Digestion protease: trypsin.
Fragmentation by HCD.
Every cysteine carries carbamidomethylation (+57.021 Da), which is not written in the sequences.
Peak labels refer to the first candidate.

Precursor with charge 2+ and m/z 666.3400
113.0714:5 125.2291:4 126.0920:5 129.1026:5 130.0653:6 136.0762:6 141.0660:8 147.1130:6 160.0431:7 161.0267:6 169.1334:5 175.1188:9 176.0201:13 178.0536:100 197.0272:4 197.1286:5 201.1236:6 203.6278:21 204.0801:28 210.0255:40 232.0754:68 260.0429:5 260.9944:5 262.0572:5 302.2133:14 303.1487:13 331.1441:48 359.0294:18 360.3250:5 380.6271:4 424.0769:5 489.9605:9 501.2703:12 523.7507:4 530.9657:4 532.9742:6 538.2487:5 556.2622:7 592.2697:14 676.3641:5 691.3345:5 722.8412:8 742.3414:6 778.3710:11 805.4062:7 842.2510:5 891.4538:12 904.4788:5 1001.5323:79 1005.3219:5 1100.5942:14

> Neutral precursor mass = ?
1330.665 Da = 2 × (m/z − 1.00728).

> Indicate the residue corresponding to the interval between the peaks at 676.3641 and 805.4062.
A difference of 129.0421 is observed; it matches glutamate (E), residue mass 129.0426.

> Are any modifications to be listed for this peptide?
No modification to report.

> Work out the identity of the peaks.
m/z 147.1130: y1 +K
m/z 676.3641: y5
m/z 805.4062: y6 +E
m/z 904.4788: y7 +V
m/z 1001.5323: y8 +P
m/z 501.2703: y8²⁺
m/z 1100.5942: y9 +V
m/z 232.0754: b2 +CA
m/z 331.1441: b3 +V
m/z 129.1026: y1-H2O
m/z 204.0801: a2
m/z 303.1487: a3
m/z 169.1334: internal-VP-CO
m/z 197.1286: internal-VP
m/z 556.2622: internal-PVETE
m/z 742.3414: internal-PVETEW

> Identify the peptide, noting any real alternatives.
CAVPVETEWLK
Confidence: 0.99

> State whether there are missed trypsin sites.
No, none.

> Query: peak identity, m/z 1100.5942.
The m/z 1100.5942 peak is y9, meaning the last 9 residues (VPVETEWLK), charge 1+.

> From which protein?
Protein ELYS (AHCTF1, Q8WYP5), residues 1261 to 1271.